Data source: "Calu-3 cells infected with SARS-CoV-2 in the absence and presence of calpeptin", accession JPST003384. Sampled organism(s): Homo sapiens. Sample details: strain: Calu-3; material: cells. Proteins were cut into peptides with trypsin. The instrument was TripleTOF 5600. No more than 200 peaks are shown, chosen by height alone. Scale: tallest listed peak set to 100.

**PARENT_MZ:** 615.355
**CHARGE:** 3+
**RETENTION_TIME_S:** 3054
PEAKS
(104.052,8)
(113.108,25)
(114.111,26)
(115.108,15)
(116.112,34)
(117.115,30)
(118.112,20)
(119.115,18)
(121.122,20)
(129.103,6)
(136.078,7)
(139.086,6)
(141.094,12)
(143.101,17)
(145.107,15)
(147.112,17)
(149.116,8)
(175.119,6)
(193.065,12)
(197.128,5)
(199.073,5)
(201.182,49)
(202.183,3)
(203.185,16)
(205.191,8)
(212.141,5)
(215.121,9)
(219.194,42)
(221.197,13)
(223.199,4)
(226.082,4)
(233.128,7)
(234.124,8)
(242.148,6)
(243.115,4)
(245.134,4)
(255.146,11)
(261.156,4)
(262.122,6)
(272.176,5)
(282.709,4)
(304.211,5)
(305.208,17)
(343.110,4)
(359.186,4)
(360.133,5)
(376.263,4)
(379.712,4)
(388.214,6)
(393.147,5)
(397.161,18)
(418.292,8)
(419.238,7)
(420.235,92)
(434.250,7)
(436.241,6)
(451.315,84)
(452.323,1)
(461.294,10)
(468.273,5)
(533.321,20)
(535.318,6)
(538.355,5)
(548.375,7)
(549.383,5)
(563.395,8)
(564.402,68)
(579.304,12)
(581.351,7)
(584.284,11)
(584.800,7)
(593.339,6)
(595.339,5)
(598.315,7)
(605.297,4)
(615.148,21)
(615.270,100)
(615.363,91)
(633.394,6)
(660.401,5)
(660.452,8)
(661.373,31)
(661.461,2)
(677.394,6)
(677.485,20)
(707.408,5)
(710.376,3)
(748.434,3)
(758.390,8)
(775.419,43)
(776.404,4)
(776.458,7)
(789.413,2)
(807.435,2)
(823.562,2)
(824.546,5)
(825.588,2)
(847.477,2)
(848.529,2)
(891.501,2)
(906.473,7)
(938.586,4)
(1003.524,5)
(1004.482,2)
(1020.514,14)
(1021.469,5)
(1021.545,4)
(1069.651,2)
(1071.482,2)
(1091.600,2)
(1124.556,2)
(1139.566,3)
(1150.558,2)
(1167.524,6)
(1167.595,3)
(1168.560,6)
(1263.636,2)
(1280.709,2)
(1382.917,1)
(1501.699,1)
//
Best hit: (itraq8)-DIQNMNFLLK(itraq8) [99%]
Modifications: an iTRAQ 8-plex tag on the N-terminus and an iTRAQ 8-plex tag on K10 | Calculated monoisotopic mass: 1843.0487 Da | Matched intensity: 45% | Cleavages seen: 9 of 9 | Protein's organism: Homo sapiens
Annotation:
ion	m/z
imm M	104.052
reporter ion	113.108
reporter ion	114.111
reporter ion	115.108
reporter ion	116.112
reporter ion	117.115
reporter ion	118.112
reporter ion	119.115
reporter ion	121.122
int. IQ	242.148
y2^2	282.709
int. NMN	360.133
b1	420.235
y1	451.315
y5-NH3^2	461.294
b2	533.321
y6^2	535.318
y2	564.402
a3	633.394
y3-NH3	660.452
b3	661.373
y3-NH3 M+1	661.461
y3	677.485
b4-NH3	758.390
b4	775.419
y4	824.546
b5	906.473
y5	938.586
b6	1020.514
y6	1069.651
b7-NH3	1150.558
b7	1167.595
b8-NH3	1263.636